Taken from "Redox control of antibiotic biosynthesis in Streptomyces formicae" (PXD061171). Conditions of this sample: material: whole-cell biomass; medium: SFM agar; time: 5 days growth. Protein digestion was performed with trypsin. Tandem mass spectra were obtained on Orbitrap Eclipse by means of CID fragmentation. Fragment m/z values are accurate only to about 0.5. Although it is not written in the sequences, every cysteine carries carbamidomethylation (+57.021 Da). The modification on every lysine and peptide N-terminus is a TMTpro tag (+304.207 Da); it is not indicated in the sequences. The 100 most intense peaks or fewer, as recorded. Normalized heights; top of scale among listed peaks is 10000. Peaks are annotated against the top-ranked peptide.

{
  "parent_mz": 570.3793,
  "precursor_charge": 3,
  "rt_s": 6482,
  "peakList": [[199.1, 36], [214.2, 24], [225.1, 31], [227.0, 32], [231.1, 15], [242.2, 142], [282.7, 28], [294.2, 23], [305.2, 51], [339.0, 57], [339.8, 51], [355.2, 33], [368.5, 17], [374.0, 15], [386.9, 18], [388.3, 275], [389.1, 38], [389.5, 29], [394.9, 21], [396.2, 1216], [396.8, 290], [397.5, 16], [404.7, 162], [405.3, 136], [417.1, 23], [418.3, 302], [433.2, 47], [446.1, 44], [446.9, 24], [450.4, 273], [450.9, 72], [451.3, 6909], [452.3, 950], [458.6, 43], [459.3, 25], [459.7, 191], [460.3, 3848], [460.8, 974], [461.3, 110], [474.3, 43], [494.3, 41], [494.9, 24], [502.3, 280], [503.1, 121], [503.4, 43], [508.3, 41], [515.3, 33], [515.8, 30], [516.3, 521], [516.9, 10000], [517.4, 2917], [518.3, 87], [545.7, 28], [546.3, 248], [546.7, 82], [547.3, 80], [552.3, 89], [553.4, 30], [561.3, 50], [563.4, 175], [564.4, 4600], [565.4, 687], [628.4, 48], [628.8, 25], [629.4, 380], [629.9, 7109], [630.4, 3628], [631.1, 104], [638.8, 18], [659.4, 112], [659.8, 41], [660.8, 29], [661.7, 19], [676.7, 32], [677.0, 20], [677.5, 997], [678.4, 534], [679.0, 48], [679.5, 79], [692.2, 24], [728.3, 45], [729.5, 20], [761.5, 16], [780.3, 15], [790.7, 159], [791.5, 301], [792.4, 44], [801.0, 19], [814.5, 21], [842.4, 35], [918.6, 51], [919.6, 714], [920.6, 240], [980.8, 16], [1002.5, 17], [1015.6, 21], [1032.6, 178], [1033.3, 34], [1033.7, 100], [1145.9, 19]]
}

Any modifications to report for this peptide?
The answer is no.

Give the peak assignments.
396.2: b4²⁺ or y4²⁺ | 418.3: b1 | 451.3: y1 | 452.3: y1 iso1 | 460.3: b5²⁺ or y5²⁺ | 516.3: y6²⁺ | 564.4: y2 | 565.4: y2 iso1 | 629.9: b8²⁺ | 677.5: y3 | 791.5: b4 | 792.4: b4 iso1 | 919.6: b5 | 920.6: b5 iso1

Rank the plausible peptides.
IPYLQLLLK
Estimated probability: 99%